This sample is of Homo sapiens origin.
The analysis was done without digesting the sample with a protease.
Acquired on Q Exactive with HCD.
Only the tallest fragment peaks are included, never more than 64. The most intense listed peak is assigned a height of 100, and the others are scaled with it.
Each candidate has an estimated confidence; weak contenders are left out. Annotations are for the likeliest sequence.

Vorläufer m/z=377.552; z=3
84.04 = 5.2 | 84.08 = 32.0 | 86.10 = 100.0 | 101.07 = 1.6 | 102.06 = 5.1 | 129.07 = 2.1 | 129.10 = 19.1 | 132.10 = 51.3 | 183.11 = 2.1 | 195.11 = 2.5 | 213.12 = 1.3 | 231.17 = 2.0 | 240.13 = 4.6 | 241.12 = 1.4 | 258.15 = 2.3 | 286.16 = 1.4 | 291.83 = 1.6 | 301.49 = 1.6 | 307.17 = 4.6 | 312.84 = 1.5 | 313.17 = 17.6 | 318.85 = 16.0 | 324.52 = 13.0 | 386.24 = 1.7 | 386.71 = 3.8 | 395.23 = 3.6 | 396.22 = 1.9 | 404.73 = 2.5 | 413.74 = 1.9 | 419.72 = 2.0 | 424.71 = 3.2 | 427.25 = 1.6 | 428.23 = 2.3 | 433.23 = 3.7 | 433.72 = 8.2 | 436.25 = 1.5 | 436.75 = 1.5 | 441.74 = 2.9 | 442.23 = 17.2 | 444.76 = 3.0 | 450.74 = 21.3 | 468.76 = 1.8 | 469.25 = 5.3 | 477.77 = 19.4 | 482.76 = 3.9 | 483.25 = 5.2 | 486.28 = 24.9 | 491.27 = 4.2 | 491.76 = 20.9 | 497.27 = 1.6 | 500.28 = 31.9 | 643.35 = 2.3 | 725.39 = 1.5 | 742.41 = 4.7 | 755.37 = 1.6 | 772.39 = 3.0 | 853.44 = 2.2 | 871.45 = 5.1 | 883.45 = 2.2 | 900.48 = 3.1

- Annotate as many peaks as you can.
  132.10,y1
231.17,y2
258.15,b2
386.24,b3
386.71,b6^2+
900.48,b7
450.74,b7^2+
500.28,b8^2+
240.13,b2-H2O
241.12,b2-NH3
883.45,b7-NH3
441.74,b7-H2O^2+
442.23,b7-NH3^2+
491.27,b8-H2O^2+
491.76,b8-NH3^2+
84.04,immonium E-H2O
84.08,immonium K-NH3
86.10,immonium L/I
101.07,immonium Q
102.06,immonium E

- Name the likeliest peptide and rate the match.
  KEKKEEQVI (98%)

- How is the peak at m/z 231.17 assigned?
  That's y2 at m/z 231.17, in other words the last 2 residues (VI), charge 1+.

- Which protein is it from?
  Small ribosomal subunit protein uS11 (RPS14, P62263), residues 7 to 15.

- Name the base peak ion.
  m/z 86.10 represents immonium L/I, namely the immonium ion of leucine or isoleucine.